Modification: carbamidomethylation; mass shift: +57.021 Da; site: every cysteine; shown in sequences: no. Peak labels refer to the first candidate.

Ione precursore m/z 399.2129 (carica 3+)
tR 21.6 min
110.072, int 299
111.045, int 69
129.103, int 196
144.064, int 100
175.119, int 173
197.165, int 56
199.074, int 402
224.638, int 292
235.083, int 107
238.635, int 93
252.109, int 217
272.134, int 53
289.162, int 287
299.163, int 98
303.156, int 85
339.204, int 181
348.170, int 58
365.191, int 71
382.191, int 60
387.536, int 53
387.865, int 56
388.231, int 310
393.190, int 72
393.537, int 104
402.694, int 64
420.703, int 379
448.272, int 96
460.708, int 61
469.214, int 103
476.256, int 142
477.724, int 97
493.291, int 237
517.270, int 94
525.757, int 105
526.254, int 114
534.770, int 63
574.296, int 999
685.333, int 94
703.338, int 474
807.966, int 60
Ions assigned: [(175.119, "y1"), (289.162, "y2"), (388.231, "y3"), (517.270, "y4"), (574.296, "y5"), (703.338, "y6"), (420.703, "y7 2+"), (477.724, "y8 2+"), (493.291, "b4"), (272.134, "y2-NH3"), (685.333, "y6-H2O"), (469.214, "y8-NH3 2+"), (525.757, "y9-NH3 2+"), (339.204, "b3-NH3"), (238.635, "b4-NH3 2+"), (303.156, "b5-NH3 2+"), (393.537, "precursor-NH3 3+"), (252.109, "int. NH"), (365.191, "int. INH"), (110.072, "H immonium")]
Call: KINHEGEVNR - confident
Modifications: none; Calculated mass: 1194.6105 Da; Backbone bonds with an ion: 8 of 9; Neutral mass: 1194.617 Da; Residues whose order the peaks leave open: K1-I2

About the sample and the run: Derived from Homo sapiens. Peptides were fragmented with HCD.